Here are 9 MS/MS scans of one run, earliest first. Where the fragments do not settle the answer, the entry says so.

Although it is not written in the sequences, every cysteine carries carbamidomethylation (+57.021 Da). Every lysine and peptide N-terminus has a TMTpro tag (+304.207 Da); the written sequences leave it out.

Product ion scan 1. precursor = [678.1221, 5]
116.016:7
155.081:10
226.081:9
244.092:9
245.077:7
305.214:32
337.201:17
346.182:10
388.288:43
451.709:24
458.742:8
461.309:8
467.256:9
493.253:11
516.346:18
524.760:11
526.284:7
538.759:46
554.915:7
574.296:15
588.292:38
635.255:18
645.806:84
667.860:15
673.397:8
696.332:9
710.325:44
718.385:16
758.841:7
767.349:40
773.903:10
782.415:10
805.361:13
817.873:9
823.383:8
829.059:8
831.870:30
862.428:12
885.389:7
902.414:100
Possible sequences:
  RPDGEGCVDENECQTKPGICENGR isolated at M+1 - 99%
Explained peaks: 155.081: PG internal, 226.081: EN-H2O internal, 244.092: EN internal, 245.077: DE internal, 305.214: whole tag, 337.201: b3^2, 346.182: y3, 451.709: y8^2, 458.742: b6^2, 538.759: b7^2, 588.292: b8^2, 635.255: y5, 645.806: b9^2, 667.860: y9^2, 673.397: b3, 710.325: b10^2, 718.385: y10^2, 758.841: b11-NH3^2, 767.349: b11^2, 773.903: y11-NH3^2, 782.415: y11^2, 805.361: y7, 831.870: b12^2, 862.428: y12^2, 885.389: y8-NH3, 902.414: y8

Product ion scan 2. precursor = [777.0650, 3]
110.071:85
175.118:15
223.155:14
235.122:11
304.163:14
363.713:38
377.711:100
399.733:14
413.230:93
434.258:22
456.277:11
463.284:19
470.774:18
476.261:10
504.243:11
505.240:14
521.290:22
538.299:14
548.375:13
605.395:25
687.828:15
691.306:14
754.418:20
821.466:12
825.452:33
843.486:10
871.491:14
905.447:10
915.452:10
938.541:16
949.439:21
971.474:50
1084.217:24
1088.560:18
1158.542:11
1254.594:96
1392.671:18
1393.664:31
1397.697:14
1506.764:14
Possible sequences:
  SAPGHALHPGEPALGEAEER - 90%
Explained peaks: 110.071: imm. H, 175.118: y1, 304.163: y2, 377.711: b5^2, 413.230: b6^2, 463.284: b2, 476.261: PGHAL internal, 504.243: y4, 538.299: b8^2, 687.828: y13-NH3^2, 754.418: b5, 825.452: b6, 938.541: b7, 971.474: y9, 1254.594: y12

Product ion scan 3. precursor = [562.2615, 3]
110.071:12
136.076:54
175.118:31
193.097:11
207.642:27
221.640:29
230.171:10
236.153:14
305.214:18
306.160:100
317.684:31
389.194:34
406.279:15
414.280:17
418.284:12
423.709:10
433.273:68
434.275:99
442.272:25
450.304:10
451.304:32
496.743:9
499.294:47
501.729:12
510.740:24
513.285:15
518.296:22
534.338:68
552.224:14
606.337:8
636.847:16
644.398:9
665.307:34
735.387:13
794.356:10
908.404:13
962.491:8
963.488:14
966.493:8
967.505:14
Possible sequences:
  HGYDNELMDMR - 99%
Explained peaks: 110.071: imm. H, 136.076: imm. Y, 175.118: y1, 221.640: b1^2, 305.214: whole tag, 306.160: y2, 389.194: b4^2, 414.280: a1, 442.272: b1, 499.294: b2, 501.729: b6-H2O^2, 510.740: b6^2, 552.224: y4, 665.307: y5, 794.356: y6, 908.404: y7

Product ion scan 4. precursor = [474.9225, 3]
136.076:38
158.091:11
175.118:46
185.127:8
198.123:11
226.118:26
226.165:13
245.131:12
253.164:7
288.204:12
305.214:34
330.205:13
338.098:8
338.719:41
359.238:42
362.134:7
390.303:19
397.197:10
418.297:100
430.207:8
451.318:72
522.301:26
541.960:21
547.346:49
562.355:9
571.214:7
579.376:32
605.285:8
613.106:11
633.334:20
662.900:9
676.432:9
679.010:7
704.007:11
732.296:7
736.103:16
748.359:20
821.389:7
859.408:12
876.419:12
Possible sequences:
  LEQDE(-h2o)YALR - 65%
  LEQD(-h2o)EYALR - 20%
Explained peaks, assuming the first: 136.076: imm. Y, 158.091: y1-NH3, 175.118: y1, 185.127: AL internal, 288.204: y2, 305.214: whole tag, 359.238: y3, 390.303: a1, 418.297: b1, 522.301: y4, 633.334: y5, 748.359: y6, 876.419: y7

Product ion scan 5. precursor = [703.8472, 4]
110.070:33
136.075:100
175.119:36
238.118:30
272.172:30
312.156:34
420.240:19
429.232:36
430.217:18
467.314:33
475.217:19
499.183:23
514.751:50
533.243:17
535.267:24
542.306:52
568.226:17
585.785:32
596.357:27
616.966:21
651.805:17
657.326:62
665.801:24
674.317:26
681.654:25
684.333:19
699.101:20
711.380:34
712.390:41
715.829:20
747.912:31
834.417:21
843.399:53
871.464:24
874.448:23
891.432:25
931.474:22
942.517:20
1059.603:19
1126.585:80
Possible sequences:
  DDDGALHAACQVQPSATLDAAQPR isolated at M+1 - 99%
Explained peaks: 110.070: imm. H, 175.119: y1, 272.172: y2, 420.240: b1, 514.751: b7^2, 535.267: b2, 542.306: y5, 585.785: b9^2, 657.326: y6, 665.801: b10^2, 699.101: precursor-H2O^4, 843.399: b13^2, 871.464: y8, 891.432: b6, 942.517: y9, 1126.585: y11

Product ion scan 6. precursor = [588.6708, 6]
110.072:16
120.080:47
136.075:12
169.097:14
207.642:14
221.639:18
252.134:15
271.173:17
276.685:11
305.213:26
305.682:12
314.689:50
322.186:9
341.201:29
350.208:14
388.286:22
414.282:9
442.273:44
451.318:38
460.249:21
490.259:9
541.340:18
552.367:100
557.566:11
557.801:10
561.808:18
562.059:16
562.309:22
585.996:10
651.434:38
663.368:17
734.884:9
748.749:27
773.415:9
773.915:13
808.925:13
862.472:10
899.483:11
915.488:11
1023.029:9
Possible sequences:
  HVSAYGPGLSHGMVNKPATFTIVTK isolated at M+2 - 90%
Explained peaks: 110.072: imm. H, 120.080: imm. F, 136.075: imm. Y, 169.097: PA internal, 221.639: b1^2, 271.173: b2^2, 276.685: y2^2, 305.213: whole tag, 305.682: b3-H2O^2, 314.689: b3^2, 341.201: b4-H2O^2, 350.208: b4^2, 414.282: a1, 442.273: b1, 451.318: y1, 460.249: b6^2, 541.340: b2, 552.367: y2, 651.434: y3, 748.749: b16^3, 862.472: b5

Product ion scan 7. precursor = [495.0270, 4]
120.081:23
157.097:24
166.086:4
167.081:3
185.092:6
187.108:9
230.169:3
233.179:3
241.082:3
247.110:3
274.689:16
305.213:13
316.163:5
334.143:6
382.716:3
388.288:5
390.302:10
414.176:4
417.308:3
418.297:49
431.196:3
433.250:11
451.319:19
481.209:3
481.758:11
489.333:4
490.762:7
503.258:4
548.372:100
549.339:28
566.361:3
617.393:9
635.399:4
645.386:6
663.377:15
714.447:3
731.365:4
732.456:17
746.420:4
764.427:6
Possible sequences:
  IMNTFSVM(ox)PSPK isolated at M+1 - 99%
Explained peaks: 120.081: imm. F, 157.097: PS-CO internal, 167.081: PS-H2O internal, 185.092: PS internal, 187.108: SV internal, 247.110: VM(ox) internal, 274.689: y2^2, 305.213: whole tag, 334.143: SVM(ox) internal, 390.302: a1, 418.297: b1, 431.196: SVM(ox)P internal, 451.319: y1, 481.209: FSVM(ox) internal, 548.372: y2, 549.339: b2, 617.393: y3-H2O, 635.399: y3, 663.377: b3, 714.447: y4-H2O, 732.456: y4, 746.420: b4-H2O, 764.427: b4

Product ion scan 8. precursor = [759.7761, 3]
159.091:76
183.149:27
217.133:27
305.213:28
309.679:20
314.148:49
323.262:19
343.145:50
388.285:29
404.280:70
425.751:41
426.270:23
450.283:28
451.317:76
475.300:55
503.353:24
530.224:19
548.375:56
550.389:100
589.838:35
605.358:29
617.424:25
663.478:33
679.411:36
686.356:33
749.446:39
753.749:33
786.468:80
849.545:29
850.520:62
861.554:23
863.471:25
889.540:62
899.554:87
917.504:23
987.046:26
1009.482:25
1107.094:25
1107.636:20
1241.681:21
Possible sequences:
  VVGPELPMNWWIVK isolated at M+1 - 99%
Explained peaks: 159.091: imm. W, 305.213: whole tag, 343.145: PMN internal, 404.280: b1, 451.317: y1, 503.353: b2, 550.389: y2, 663.478: y3, 786.468: b5, 849.545: y4, 899.554: b6, 1241.681: b9

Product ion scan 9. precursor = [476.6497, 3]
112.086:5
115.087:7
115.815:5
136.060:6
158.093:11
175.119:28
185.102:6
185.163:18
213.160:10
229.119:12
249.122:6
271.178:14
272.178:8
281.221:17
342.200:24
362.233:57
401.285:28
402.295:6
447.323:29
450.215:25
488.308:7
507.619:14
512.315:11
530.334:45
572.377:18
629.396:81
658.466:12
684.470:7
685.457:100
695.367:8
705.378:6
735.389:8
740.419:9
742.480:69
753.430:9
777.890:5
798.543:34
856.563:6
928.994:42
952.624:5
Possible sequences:
  GLPILVELLR isolated at M+1 - 99%
Explained peaks: 112.086: imm. R-NH3, 158.093: y1-NH3, 175.119: y1, 185.163: LV-CO internal, 213.160: LV internal, 229.119: VE internal, 271.178: y2-NH3, 342.200: LVE internal, 362.233: b1, 401.285: y3, 447.323: a2, 512.315: y4-H2O, 530.334: y4, 572.377: b3, 629.396: y5, 685.457: b4, 742.480: y6, 798.543: b5, 952.624: y8

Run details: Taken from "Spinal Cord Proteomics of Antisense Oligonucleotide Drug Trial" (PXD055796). The biological material was derived from Homo sapiens. Conditions of this sample: run type: fraction series; material: spinal cord tissue; extract: high-pH reversed-phase peptide fraction; fraction: 43. The digest was prepared with trypsin. MS2 spectra: HCD, acquired on Orbitrap Astral.